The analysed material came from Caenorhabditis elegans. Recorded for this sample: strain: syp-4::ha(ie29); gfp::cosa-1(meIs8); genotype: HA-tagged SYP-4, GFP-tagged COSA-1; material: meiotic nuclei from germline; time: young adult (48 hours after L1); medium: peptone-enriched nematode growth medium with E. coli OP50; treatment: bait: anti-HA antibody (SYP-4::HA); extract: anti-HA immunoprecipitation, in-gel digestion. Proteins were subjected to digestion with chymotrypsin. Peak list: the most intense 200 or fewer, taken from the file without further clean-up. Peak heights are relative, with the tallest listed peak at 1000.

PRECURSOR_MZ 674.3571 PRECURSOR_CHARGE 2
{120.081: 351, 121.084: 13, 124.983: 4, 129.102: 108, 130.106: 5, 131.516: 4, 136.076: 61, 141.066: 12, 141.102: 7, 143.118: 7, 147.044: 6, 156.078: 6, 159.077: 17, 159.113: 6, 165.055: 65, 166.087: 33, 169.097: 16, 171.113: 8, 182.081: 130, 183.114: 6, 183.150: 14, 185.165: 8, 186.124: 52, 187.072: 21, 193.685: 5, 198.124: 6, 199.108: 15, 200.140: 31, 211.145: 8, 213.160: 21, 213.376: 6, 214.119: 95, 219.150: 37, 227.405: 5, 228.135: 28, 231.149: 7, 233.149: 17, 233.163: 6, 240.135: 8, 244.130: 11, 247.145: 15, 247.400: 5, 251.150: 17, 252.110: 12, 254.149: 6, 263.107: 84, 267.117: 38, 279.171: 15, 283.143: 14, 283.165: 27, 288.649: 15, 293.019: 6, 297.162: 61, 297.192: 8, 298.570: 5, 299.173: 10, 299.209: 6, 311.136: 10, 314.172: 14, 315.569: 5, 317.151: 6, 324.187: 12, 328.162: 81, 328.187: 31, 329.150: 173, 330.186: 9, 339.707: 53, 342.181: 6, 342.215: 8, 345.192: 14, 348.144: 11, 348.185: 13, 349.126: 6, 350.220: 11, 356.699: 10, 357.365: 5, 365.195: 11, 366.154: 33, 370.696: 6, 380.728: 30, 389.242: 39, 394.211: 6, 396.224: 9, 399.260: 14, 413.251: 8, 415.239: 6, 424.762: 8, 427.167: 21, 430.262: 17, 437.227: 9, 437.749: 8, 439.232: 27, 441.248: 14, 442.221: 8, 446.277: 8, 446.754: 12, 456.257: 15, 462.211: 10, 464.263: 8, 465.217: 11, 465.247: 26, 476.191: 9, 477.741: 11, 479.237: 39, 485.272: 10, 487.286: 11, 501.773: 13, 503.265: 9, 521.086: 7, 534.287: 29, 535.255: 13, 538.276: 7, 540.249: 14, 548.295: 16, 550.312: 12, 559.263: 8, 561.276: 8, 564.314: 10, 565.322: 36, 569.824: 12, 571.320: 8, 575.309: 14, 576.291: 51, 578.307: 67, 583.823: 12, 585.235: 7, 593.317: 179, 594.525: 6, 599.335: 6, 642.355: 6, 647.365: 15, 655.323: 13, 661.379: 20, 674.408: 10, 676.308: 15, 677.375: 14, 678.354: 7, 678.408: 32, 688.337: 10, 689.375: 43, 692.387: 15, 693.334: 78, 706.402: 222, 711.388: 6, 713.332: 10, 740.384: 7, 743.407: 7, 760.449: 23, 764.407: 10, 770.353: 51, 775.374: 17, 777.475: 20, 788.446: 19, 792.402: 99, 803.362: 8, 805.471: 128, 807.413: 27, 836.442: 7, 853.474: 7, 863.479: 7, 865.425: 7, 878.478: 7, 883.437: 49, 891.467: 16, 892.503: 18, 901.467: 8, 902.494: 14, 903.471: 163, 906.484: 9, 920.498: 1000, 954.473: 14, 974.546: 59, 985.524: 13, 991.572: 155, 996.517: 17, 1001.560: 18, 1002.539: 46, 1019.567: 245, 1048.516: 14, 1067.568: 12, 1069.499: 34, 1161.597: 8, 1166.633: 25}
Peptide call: KVNNHLVDVFY 99%
Modified residues: none | Monoisotopic mass: 1346.6983 Da | Bonds covered: 8 of 10 | From protein: Nucleolin homolog 1 (nucl-1, O45181) | Location: 700-710
Fragment assignments:
mz,ion
182.081,y1
329.150,y2
342.215,b3
456.257,b4
593.317,b5
297.162,b5^2
706.402,b6
805.471,b7
920.498,b8
1019.567,b9
1166.633,b10
583.823,b10^2
211.145,b2-NH3
439.232,b4-NH3
575.309,b5-H2O
576.291,b5-NH3
288.649,b5-NH3^2
689.375,b6-NH3
345.192,b6-NH3^2
788.446,b7-NH3
902.494,b8-H2O
903.471,b8-NH3
1001.560,b9-H2O
1002.539,b9-NH3
501.773,b9-NH3^2
565.322,a5
678.408,a6
777.475,a7
892.503,a8
991.572,a9
185.165,internal-LV-CO
186.124,internal-VN-CO
213.160,internal-LV
214.119,internal-VN
219.150,internal-VF-CO
247.145,internal-VF
251.150,internal-HL
252.110,internal-NH
314.172,internal-VDV
328.162,internal-VNN
328.187,internal-LVD
350.220,internal-HLV
365.195,internal-NHL
366.154,internal-NNH
464.263,internal-NHLV
465.247,internal-HLVD
479.237,internal-NNHL
120.081,Imm-F
136.076,Imm-Y
121.084,Imm-F 13C